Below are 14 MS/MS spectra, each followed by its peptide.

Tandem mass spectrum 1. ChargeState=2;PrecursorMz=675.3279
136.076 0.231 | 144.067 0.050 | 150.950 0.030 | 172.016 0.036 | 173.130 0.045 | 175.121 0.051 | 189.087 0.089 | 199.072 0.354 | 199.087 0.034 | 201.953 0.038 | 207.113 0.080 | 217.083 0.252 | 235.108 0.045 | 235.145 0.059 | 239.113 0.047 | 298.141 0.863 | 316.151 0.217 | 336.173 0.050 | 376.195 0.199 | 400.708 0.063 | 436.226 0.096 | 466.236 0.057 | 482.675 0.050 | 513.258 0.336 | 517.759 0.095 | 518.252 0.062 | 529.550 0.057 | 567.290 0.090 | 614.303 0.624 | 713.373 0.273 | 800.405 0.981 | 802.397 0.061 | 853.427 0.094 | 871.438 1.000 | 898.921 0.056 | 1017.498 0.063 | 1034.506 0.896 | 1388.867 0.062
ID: N[Deamidated]TVYASVTHSNR
Probability correct: 99%
Competing matches: none in contention
Mods: deamidation on N1
Calculated mass: 1348.6371 Da
Error: +3.0 ppm
Bond coverage: 9 of 11
Source protein: SLAM family member 6 (SLAMF6, Q96DU3)
Position in protein: 282-293
Measured neutral mass: 1348.641 Da
Marked peaks:
175.121: y1
376.195: y3
513.258: y4
614.303: y5
713.373: y6
800.405: y7
400.708: y7²⁺
871.438: y8
436.226: y8²⁺
1034.506: y9
517.759: y9²⁺
567.290: y10²⁺
217.083: b2
316.151: b3
853.427: y8-H2O
199.072: b2-H2O
298.141: b3-H2O
189.087: a2
207.113: internal YA-CO
235.108: internal YA
239.113: internal TH
136.076: imm Y

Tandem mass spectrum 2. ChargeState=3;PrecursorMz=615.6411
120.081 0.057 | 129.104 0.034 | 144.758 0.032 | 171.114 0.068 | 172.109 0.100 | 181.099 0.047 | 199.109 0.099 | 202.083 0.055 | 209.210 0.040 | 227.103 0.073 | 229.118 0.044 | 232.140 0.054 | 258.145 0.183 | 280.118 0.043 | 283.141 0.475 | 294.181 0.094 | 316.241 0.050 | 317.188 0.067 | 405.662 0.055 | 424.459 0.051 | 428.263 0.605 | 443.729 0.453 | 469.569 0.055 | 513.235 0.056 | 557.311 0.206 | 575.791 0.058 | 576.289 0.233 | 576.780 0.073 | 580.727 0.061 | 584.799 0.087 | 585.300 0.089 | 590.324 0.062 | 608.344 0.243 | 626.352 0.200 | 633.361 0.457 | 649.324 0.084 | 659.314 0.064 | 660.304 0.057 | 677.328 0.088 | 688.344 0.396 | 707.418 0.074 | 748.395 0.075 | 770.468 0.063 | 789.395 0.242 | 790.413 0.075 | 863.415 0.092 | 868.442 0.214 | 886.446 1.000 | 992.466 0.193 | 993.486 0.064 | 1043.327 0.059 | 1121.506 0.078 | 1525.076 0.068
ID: SGIASNFPGQPTMEPVGR
Probability correct: 90%
Competing matches: none in contention
Mods: none
Calculated mass: 1843.8887 Da
Error: +6.9 ppm
Bond coverage: 8 of 17
Source protein: Protein FAM9A (FAM9A, Q8IZU1)
Position in protein: 32-49
Measured neutral mass: 1843.901 Da
Marked peaks:
232.140: y2
428.263: y4
557.311: y5
688.344: y6
789.395: y7
886.446: y8
443.729: y8²⁺
584.799: y11²⁺
258.145: b3
677.328: b7
868.442: y8-H2O
575.791: y11-H2O²⁺
576.289: y11-NH3²⁺
649.324: y12-H2O²⁺
513.235: b6-NH3
659.314: b7-H2O
660.304: b7-NH3
171.114: internal GI
181.099: internal PT-H2O
199.109: internal PT
202.083: internal SN
227.103: internal EP
283.141: internal PGQ
120.081: imm F
585.300: y11²⁺ M+1

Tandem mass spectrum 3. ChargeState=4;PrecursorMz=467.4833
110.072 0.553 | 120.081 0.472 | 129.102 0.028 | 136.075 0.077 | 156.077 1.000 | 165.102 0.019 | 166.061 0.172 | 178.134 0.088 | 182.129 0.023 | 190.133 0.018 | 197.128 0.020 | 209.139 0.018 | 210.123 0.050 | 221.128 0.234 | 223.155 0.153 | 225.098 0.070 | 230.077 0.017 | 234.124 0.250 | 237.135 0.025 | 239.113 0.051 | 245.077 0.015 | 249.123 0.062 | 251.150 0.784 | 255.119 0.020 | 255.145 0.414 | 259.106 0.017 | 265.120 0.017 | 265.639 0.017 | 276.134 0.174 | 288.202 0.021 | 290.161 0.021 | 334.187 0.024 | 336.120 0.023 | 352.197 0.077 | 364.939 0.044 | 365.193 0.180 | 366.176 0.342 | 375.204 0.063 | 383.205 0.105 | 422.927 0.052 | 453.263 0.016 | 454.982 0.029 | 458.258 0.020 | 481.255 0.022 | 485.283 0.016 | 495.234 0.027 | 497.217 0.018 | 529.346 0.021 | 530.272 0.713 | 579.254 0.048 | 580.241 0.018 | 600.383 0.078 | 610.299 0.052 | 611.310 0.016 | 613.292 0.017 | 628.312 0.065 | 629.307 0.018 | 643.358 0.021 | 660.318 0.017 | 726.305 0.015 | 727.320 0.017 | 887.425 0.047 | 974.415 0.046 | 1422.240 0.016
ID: LHTFESHKDEIFQVH
Probability correct: 99%
Competing matches: none in contention
Mods: none
Calculated mass: 1865.9060 Da
Error: -1.0 ppm
Bond coverage: 9 of 14
Source protein: Histone-binding protein RBBP7 (RBBP7, Q16576)
Position in protein: 309-323
Measured neutral mass: 1865.904 Da
Marked peaks:
156.077: y1
255.145: y2
383.205: y3
530.272: y4
265.639: y4²⁺
643.358: y5
887.425: y7
251.150: b2
352.197: b3
628.312: b5
237.135: y2-H2O
365.193: y3-H2O
366.176: y3-NH3
611.310: y10-H2O²⁺
334.187: b3-H2O
481.255: b4-H2O
610.299: b5-H2O
660.318: b11-H2O²⁺
223.155: a2
221.128: internal TF-CO
225.098: internal SH
239.113: internal HT
245.077: internal DE
249.123: internal TF
276.134: internal FQ
375.204: internal FQV
110.072: imm H
120.081: imm F

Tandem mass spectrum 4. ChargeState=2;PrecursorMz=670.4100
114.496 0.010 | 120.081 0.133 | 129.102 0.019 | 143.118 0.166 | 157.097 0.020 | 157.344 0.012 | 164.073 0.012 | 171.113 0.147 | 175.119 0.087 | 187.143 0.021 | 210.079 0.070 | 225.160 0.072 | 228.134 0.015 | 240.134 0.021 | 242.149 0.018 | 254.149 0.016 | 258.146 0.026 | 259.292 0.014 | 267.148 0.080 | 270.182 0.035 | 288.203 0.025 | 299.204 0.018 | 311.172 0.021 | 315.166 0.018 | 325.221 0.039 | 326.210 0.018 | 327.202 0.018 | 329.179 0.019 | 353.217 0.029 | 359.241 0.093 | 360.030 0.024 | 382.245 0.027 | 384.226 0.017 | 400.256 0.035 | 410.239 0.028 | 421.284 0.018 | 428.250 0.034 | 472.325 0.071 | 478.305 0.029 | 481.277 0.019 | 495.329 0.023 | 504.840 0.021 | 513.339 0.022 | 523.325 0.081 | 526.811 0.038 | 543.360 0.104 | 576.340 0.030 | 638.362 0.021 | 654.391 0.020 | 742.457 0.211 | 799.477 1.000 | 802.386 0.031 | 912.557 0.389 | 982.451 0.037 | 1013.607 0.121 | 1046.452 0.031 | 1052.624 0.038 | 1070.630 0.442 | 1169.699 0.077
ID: GIVGTLGAQALALR
Probability correct: 99%
Competing matches: none in contention
Mods: none
Calculated mass: 1338.7983 Da
Error: +5.3 ppm
Bond coverage: 11 of 13
Source protein: Exocyst complex component 3-like protein 2 (EXOC3L2, Q2M3D2)
Position in protein: 593-606
Measured neutral mass: 1338.805 Da
Marked peaks:
175.119: y1
288.203: y2
359.241: y3
472.325: y4
543.360: y5
742.457: y7
799.477: y8
912.557: y9
1013.607: y10
1070.630: y11
1169.699: y12
171.113: b2
270.182: b3
327.202: b4
428.250: b5
654.391: y6-NH3
526.811: y11-H2O²⁺
410.239: b5-H2O
523.325: b6-H2O
143.118: a2
400.256: a5
129.102: internal VG-CO
157.097: internal VG
240.134: internal VGT-H2O
242.149: internal LGA
258.146: internal VGT
329.179: internal GTLG
384.226: internal AQAL

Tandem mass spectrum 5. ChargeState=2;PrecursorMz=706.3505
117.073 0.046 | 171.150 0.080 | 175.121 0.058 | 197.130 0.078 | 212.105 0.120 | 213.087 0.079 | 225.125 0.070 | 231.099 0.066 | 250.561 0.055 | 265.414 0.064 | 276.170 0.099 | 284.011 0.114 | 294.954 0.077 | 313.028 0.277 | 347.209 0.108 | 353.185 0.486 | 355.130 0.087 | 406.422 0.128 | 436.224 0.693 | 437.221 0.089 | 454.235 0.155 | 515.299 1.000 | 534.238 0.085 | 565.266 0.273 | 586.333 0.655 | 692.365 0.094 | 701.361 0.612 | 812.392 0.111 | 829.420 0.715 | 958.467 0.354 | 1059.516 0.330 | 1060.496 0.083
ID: [Gln->pyro-Glu]-QLQTEQDAPAATR
Probability correct: 99%
Competing matches: none in contention
Mods: cyclisation to pyroglutamate on the N-terminus
Calculated mass: 1410.6739 Da
Error: +8.9 ppm
Bond coverage: 10 of 12
Source protein: E3 ubiquitin-protein ligase RNF170 (RNF170, Q96K19)
Position in protein: 66-78
Measured neutral mass: 1410.686 Da
Marked peaks:
175.121: y1
276.170: y2
347.209: y3
515.299: y5
586.333: y6
701.361: y7
829.420: y8
958.467: y9
1059.516: y10
225.125: b2
353.185: b3
454.235: b4
812.392: y8-NH3
436.224: b4-H2O
565.266: b5-H2O
197.130: a2
213.087: internal TE-H2O
231.099: internal TE

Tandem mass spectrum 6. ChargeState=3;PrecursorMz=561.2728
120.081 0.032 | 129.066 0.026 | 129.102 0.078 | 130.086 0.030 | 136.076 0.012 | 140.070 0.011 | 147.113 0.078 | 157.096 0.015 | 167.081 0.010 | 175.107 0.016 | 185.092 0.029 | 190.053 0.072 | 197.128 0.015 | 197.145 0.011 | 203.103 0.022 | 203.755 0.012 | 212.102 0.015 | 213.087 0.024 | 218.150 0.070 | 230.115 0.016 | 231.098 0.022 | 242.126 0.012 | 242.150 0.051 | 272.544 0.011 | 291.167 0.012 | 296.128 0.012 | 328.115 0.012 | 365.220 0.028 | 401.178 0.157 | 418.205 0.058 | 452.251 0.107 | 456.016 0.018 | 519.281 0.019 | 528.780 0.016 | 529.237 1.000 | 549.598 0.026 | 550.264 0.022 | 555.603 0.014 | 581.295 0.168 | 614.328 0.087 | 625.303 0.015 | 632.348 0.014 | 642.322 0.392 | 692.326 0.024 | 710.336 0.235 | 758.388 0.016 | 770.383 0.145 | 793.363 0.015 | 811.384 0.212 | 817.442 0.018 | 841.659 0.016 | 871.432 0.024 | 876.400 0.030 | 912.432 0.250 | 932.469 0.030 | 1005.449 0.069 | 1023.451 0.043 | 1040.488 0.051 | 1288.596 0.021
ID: REDQLQTTEESFAK
Probability correct: 99%
Competing matches: none in contention
Mods: none
Calculated mass: 1680.7955 Da
Error: +0.6 ppm
Bond coverage: 11 of 13
Source protein: Protocadherin alpha-4 (PCDHA4, Q9UN74)
Position in protein: 782-795
Measured neutral mass: 1680.797 Da
Marked peaks:
147.113: y1
218.150: y2
365.220: y3
452.251: y4
581.295: y5
710.336: y6
811.384: y7
912.432: y8
1040.488: y9
401.178: b3
529.237: b4
642.322: b5
770.383: b6
871.432: b7
129.102: y1-H2O
130.086: y1-NH3
692.326: y6-H2O
614.328: a5
555.603: prec-NH3³⁺
175.107: internal TT-CO
185.092: internal TT-H2O
203.103: internal TT
212.102: internal QT-H2O
213.087: internal TE-H2O
230.115: internal QT
231.098: internal TE
242.150: internal QL
120.081: imm F

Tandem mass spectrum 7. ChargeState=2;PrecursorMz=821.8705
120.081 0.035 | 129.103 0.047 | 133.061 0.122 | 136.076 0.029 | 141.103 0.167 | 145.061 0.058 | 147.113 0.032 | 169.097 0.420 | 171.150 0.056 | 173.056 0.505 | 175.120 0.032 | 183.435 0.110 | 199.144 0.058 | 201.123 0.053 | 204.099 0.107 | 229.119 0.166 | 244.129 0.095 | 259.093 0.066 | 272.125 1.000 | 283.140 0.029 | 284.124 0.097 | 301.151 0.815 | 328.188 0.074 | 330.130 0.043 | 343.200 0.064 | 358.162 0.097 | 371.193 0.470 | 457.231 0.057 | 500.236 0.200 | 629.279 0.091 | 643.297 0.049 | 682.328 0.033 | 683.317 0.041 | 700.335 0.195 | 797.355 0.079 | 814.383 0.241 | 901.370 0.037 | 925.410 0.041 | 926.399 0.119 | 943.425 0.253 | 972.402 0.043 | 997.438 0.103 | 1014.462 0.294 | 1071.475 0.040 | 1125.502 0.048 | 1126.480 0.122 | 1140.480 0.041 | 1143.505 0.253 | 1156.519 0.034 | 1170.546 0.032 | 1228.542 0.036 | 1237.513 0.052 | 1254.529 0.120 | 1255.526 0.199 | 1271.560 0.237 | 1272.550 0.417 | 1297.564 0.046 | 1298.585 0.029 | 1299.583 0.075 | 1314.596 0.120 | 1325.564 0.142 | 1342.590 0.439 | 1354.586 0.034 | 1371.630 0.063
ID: [Carbamyl]-EVVEEAENGRDAPAN
Probability correct: 99%
Competing matches: none in contention
Mods: carbamylation on the N-terminus
Calculated mass: 1641.7231 Da
Error: +2.1 ppm
Bond coverage: 13 of 14
Source protein: Prothymosin alpha (PTMA, P06454)
Position in protein: 22-36
Measured neutral mass: 1641.726 Da
Marked peaks:
133.061: y1
204.099: y2
301.151: y3
700.335: y7
814.383: y8
943.425: y9
1014.462: y10
1143.505: y11
1272.550: y12
173.056: b1
272.125: b2
371.193: b3
500.236: b4
629.279: b5
1156.519: b10
1271.560: b11
1342.590: b12
283.140: y3-H2O
284.124: y3-NH3
682.328: y7-H2O
683.317: y7-NH3
797.355: y8-NH3
925.410: y9-H2O
926.399: y9-NH3
997.438: y10-NH3
1125.502: y11-H2O
1126.480: y11-NH3
1255.526: y12-NH3
1354.586: y13-NH3
1254.529: b11-NH3
1325.564: b12-NH3
145.061: a1
244.129: a2
343.200: a3
1314.596: a12
141.103: internal AP-CO
169.097: internal AP
171.150: internal VV-CO
199.144: internal VV
201.123: internal VE-CO
229.119: internal VE
259.093: internal EE
328.188: internal VVE
330.130: internal EEA
358.162: internal VEE
457.231: internal VVEE

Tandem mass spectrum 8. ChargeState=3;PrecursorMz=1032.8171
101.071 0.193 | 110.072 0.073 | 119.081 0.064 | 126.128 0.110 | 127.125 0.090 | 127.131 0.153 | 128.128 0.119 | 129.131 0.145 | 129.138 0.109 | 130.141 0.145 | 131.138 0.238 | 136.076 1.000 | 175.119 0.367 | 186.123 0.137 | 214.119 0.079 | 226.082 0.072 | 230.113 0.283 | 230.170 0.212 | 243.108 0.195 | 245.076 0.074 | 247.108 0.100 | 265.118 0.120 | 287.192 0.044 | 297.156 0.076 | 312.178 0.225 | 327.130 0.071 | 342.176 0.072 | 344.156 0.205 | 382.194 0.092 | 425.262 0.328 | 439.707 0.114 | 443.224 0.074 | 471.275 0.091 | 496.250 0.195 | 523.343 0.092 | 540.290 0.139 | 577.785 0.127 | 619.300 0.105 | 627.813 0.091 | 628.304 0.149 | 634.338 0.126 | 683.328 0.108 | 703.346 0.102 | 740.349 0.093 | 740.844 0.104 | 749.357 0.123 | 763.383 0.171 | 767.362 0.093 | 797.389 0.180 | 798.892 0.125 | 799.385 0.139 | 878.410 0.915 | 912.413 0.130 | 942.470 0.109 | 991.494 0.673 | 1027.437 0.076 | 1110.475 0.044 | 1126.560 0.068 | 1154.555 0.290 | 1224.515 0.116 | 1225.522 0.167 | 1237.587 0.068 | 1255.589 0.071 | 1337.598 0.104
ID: TKGPSYEDLYTQNVVINM[Oxidation]DDQEDLHR
Probability correct: 90%
Competing matches: none in contention
Mods: oxidation on M18
Calculated mass: 3095.4142 Da
Error: +4.9 ppm
Bond coverage: 11 of 25
Source protein: General transcription factor IIE subunit 1 (GTF2E1, P29083)
Position in protein: 241-266
Measured neutral mass: 3095.429 Da
Marked peaks:
175.119: y1
312.178: y2
425.262: y3
540.290: y4
797.389: y6
912.413: y7
1027.437: y8
1154.555: b10
1255.589: b11
628.304: b11²⁺
749.357: b13²⁺
798.892: b14²⁺
1110.475: y9-CH4SO
1237.587: b11-H2O
619.300: b11-H2O²⁺
683.328: b12-H2O²⁺
740.349: b13-H2O²⁺
740.844: b13-NH3²⁺
342.176: internal QNV
344.156: internal TQN
443.224: internal TQNV
101.071: imm Q
110.072: imm H
136.076: imm Y

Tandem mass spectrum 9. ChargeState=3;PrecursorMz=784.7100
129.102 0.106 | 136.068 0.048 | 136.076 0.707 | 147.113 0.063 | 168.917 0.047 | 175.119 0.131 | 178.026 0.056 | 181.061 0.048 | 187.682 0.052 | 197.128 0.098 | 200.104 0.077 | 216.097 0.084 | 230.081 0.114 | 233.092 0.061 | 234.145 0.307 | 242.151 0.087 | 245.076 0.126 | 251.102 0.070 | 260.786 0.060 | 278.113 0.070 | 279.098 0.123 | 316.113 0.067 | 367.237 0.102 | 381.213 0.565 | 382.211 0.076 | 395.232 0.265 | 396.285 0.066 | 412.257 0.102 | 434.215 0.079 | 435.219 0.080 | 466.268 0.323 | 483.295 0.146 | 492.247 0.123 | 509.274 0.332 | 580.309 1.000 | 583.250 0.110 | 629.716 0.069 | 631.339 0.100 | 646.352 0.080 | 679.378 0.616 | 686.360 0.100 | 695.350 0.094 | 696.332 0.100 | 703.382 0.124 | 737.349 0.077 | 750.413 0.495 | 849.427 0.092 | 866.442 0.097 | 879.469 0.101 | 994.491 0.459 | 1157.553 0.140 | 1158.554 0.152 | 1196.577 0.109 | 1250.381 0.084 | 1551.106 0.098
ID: QLGLAYGYNSQYDEAVAQFSK
Probability correct: 99%
Competing matches: none in contention
Mods: none
Calculated mass: 2351.1070 Da
Error: +0.5 ppm
Bond coverage: 16 of 20
Source protein: Nuclear autoantigenic sperm protein (NASP, P49321)
Position in protein: 589-609
Measured neutral mass: 2351.108 Da
Marked peaks:
147.113: y1
234.145: y2
381.213: y3
509.274: y4
580.309: y5
679.378: y6
750.413: y7
879.469: y8
994.491: y9
1157.553: y10
242.151: b2
412.257: b4
483.295: b5
646.352: b6
703.382: b7
866.442: b8
129.102: y1-H2O
492.247: y4-NH3
395.232: b4-NH3
466.268: b5-NH3
686.360: b7-NH3
849.427: b8-NH3
200.104: internal AQ
216.097: internal SQ
245.076: internal DE
251.102: internal YD-CO
278.113: internal YN
279.098: internal YD
316.113: internal DEA
136.076: imm Y
1158.554: y10 M+1

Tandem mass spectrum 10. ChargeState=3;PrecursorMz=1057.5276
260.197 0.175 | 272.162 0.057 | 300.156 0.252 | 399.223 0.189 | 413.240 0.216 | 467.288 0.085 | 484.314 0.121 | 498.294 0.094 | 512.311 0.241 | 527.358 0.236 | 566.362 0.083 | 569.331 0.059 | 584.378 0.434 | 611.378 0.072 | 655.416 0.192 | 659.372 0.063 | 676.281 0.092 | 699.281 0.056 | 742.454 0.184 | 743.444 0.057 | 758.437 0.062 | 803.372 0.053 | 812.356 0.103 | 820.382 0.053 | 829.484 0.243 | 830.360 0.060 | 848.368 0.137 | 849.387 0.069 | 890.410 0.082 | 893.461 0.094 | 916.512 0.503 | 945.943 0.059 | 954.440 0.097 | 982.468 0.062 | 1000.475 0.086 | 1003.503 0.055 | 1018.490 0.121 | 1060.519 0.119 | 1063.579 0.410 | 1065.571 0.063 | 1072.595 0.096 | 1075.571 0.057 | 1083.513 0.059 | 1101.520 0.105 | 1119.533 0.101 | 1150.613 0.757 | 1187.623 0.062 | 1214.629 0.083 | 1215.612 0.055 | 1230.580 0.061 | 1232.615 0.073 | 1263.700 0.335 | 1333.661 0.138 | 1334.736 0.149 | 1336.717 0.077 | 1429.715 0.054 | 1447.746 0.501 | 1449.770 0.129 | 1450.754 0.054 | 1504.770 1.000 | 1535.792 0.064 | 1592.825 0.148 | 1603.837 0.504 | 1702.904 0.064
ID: STGGSSSGGGIGLTLGGTMGSNALSFSSSAGPGLLK
Probability correct: 90%
Competing matches: none in contention
Mods: none
Calculated mass: 3169.5561 Da
Error: +1.5 ppm
Bond coverage: 17 of 35
Source protein: Keratin, type II cytoskeletal 7 (KRT7, P08729)
Position in protein: 418-453
Measured neutral mass: 3169.561 Da
Marked peaks:
260.197: y2
527.358: y5
584.378: y6
655.416: y7
742.454: y8
829.484: y9
916.512: y10
1063.579: y11
1150.613: y12
1263.700: y13
1334.736: y14
1535.792: y16
1592.825: y17
848.368: b11
1018.490: b13
1119.533: b14
1232.615: b15
830.360: b11-H2O
1000.475: b13-H2O
1101.520: b14-H2O
1429.715: b18-H2O
820.382: a11
272.162: internal GLT

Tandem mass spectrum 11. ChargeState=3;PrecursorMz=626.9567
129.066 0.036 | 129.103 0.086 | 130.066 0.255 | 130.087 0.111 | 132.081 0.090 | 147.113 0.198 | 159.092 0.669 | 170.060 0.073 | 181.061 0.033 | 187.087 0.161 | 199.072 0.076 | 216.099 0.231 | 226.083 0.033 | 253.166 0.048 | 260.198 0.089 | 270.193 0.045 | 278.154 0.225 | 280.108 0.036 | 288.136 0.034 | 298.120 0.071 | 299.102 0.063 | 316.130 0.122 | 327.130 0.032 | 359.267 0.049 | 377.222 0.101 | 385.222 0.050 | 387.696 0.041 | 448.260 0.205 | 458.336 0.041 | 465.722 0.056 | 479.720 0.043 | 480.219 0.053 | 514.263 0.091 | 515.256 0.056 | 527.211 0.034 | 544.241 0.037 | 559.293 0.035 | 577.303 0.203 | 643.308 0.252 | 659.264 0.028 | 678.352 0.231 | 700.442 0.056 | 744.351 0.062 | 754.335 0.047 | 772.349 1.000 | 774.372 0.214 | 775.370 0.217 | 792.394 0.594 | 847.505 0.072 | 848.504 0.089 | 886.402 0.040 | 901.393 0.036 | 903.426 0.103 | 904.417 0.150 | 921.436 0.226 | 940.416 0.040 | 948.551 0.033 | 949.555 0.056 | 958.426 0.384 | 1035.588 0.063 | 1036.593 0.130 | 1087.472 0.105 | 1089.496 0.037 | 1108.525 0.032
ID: IRDEEEWENTEAVMK
Probability correct: 99%
Competing matches: none in contention
Mods: none
Calculated mass: 1877.8465 Da
Error: +0.9 ppm
Bond coverage: 13 of 14
Source protein: Paraneoplastic antigen-like protein 5 (PNMA5, Q96PV4)
Position in protein: 325-339
Measured neutral mass: 1877.848 Da
Marked peaks:
147.113: y1
278.154: y2
377.222: y3
448.260: y4
577.303: y5
678.352: y6
792.394: y7
921.436: y8
270.193: b2
385.222: b3
514.263: b4
643.308: b5
772.349: b6
958.426: b7
479.720: b7²⁺
1087.472: b8
544.241: b8²⁺
129.103: y1-H2O
130.087: y1-NH3
559.293: y5-H2O
775.370: y7-NH3
387.696: y7-H2O²⁺
903.426: y8-H2O
904.417: y8-NH3
1089.496: y9-H2O
253.166: b2-NH3
754.335: b6-H2O
940.416: b7-H2O
744.351: a6
216.099: internal NT
288.136: internal EW-CO
298.120: internal EW-H2O
316.130: internal EW
159.092: imm W

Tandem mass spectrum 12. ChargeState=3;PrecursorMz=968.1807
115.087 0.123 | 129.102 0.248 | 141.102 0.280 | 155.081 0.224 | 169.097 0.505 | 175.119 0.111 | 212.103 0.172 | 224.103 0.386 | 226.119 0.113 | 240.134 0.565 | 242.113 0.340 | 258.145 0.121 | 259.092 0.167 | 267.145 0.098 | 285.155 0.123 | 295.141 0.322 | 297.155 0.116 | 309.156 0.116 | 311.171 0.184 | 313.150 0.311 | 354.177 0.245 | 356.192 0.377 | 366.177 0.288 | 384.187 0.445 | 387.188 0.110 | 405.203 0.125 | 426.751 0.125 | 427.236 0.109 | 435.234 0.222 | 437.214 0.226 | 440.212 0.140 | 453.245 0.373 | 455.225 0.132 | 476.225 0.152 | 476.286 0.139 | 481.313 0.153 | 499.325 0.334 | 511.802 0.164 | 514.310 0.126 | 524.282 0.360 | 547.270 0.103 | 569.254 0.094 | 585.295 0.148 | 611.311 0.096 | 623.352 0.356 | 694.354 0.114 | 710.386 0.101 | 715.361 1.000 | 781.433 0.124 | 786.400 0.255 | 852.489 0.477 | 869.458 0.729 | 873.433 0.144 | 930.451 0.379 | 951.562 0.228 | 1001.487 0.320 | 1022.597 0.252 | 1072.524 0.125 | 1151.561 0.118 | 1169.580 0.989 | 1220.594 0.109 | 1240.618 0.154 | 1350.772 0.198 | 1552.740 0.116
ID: KLASVPAGGAVAVSAAPGSAAPAAGSAPAAAEEK
Probability correct: 90%
Competing matches: none in contention
Mods: none
Calculated mass: 2901.5196 Da
Error: +0.2 ppm
Bond coverage: 15 of 33
Source protein: Large ribosomal subunit protein P2 (RPLP2, P05387)
Position in protein: 61-94
Measured neutral mass: 2901.520 Da
Marked peaks:
405.203: y3
547.270: y5
715.361: y7
786.400: y8
873.433: y9
437.214: y9²⁺
930.451: y10
1001.487: y11
1072.524: y12
1169.580: y13
585.295: y13²⁺
1240.618: y14
1552.740: y18
499.325: b5
852.489: b10
426.751: b10²⁺
951.562: b11
476.286: b11²⁺
1022.597: b12
511.802: b12²⁺
1350.772: b16
129.102: y1-H2O
258.145: y2-H2O
387.188: y3-H2O
1151.561: y13-H2O
481.313: b5-H2O
141.102: internal PA-CO
155.081: internal PG
169.097: internal PA
224.103: internal PGS-H2O
226.119: internal PAG
240.134: internal AAP
242.113: internal PGS
259.092: internal EE
285.155: internal GGAV
297.155: internal AAPG
311.171: internal AAPA
313.150: internal APGS
354.177: internal PAGGA
384.187: internal PGSAA
440.212: internal PAAAE
453.245: internal PAGGAV
455.225: internal PAAGSA
569.254: internal PAAAEE

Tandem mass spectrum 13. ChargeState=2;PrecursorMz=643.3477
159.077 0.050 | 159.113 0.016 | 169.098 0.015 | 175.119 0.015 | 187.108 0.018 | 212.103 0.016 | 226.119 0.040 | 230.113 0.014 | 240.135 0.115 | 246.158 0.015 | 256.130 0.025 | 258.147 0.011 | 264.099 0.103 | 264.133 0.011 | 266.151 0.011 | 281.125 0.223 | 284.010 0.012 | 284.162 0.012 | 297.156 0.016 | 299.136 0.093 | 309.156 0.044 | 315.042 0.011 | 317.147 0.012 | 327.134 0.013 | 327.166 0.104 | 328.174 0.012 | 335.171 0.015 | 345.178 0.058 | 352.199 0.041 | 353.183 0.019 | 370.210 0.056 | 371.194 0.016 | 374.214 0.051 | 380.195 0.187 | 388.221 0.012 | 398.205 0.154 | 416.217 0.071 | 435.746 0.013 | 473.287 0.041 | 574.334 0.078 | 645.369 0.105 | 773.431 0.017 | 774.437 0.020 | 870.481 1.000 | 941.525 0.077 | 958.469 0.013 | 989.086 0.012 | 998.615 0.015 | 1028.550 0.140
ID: ASVSAPQATVQAR
Probability correct: 99%
Competing matches: none in contention
Mods: none
Calculated mass: 1284.6786 Da
Error: +1.7 ppm
Bond coverage: 11 of 12
Source protein: Paraneoplastic antigen-like protein 5 (PNMA5, Q96PV4)
Position in protein: 360-372
Measured neutral mass: 1284.681 Da
Marked peaks:
175.119: y1
246.158: y2
374.214: y3
473.287: y4
574.334: y5
645.369: y6
773.431: y7
870.481: y8
435.746: y8²⁺
941.525: y9
1028.550: y10
159.077: b2
258.147: b3
345.178: b4
416.217: b5
240.135: b3-H2O
327.166: b4-H2O
398.205: b5-H2O
388.221: a5
159.113: internal SV-CO
169.098: internal AP
187.108: internal SV
226.119: internal PQ
256.130: internal SAP
297.156: internal APQ

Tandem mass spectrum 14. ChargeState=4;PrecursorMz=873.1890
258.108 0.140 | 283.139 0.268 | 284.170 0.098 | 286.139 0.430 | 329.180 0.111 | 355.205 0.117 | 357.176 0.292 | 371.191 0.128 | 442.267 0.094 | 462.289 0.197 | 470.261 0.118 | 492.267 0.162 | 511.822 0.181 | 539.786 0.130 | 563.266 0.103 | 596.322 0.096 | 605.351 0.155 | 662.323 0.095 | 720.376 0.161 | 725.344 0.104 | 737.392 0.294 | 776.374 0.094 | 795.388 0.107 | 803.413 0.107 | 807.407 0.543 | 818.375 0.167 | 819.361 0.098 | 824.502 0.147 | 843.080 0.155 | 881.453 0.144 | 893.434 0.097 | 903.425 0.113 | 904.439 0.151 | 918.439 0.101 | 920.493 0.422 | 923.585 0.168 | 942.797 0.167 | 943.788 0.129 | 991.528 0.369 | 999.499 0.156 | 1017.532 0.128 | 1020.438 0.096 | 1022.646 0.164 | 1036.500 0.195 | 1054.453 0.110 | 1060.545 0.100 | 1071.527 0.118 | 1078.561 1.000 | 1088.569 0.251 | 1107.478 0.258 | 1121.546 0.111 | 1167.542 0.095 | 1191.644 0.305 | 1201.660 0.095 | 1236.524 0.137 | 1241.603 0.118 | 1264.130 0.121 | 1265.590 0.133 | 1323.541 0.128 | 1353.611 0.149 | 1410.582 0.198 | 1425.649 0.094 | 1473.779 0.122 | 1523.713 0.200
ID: [Carbamyl]-HGKKVADALTNAVAHVDDMPNALSALSDLHAHK
Probability correct: 90%
Competing matches: none in contention
Mods: carbamylation on the N-terminus
Calculated mass: 3488.7583 Da
Error: -9.0 ppm
Bond coverage: 15 of 32
Source protein: Hemoglobin subunit alpha (HBA1, P69905)
Position in protein: 59-91
Measured neutral mass: 3488.727 Da
Marked peaks:
284.170: y2
355.205: y3
492.267: y4
605.351: y5
720.376: y6
807.407: y7
920.493: y8
991.528: y9
1078.561: y10
539.786: y10²⁺
1191.644: y11
596.322: y11²⁺
1473.779: y14
737.392: y14²⁺
1071.527: y20²⁺
843.080: y24³⁺
942.797: y27³⁺
999.499: y29³⁺
1060.545: y10-H2O
1241.603: b24-NH3²⁺
258.108: internal ADA
283.139: internal PNA
286.139: internal VAD
329.180: internal LTN
357.176: internal VADA
371.191: internal ADAL

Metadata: Sample from Homo sapiens. Fragmentation: HCD.